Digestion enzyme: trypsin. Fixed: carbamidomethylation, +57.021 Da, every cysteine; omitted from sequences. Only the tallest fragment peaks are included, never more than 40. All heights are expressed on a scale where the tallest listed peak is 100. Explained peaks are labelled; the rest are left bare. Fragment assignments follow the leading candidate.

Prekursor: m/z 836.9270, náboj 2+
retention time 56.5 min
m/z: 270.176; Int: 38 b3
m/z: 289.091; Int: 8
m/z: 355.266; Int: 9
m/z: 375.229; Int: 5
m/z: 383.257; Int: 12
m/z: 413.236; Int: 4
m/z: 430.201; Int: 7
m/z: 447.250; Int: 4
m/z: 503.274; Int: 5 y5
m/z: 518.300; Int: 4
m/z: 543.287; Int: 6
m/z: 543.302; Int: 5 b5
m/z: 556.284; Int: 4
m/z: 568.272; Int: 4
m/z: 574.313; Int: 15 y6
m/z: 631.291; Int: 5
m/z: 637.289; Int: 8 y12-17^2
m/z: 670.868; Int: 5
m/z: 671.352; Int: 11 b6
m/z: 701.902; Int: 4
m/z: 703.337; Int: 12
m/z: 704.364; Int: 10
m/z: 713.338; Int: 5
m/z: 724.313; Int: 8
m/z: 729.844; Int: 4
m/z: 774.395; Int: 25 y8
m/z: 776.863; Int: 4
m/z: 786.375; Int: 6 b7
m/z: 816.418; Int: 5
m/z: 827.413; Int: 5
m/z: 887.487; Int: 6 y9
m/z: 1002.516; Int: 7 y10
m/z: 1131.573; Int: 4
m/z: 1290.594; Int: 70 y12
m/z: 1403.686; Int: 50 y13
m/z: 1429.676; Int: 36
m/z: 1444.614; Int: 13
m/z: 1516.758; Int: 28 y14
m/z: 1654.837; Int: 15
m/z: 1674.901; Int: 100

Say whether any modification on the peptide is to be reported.
Nope.

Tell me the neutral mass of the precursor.
1671.839 Da [(m/z − 1.00728) × 2].

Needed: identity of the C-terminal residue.
Residue: lysine (K).

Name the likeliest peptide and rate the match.
- GVLICQDLAEAEAGVK, probability 0.99

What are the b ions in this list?
b3, b5, b6 and b7.